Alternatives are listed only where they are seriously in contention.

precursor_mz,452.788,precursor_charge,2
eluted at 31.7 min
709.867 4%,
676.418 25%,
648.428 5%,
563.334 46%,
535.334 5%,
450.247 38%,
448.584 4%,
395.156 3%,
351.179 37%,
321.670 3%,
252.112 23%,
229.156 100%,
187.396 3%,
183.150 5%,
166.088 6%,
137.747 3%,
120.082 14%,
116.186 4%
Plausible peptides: {"NHVVILPL": "99%"}
Matched intensity: 83%
Bond coverage: 5 of 7
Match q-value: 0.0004
Protein match: (2R)-sulfolactate sulfo-lyase subunit beta (SAMN02745219_00775, A0A1M6CVZ7)
Position in protein: 19-26
Marked peaks: 229.156 -> y2 | 252.112 -> b2 | 351.179 -> b3 | 450.247 -> b4 | 535.334 -> a5 | 563.334 -> b5 | 676.418 -> b6

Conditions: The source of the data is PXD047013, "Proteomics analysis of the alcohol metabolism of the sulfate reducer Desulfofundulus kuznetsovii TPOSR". The sample material stems from Desulfofundulus sp. TPOSR. Sample conditions: strain: TPOSR (DSM 110707); genome: GCF_011393055.1; material: cells; time: mid-exponential phase. Digested with trypsin. MS instrument: Orbitrap Exploris 480 | fragmentation: HCD.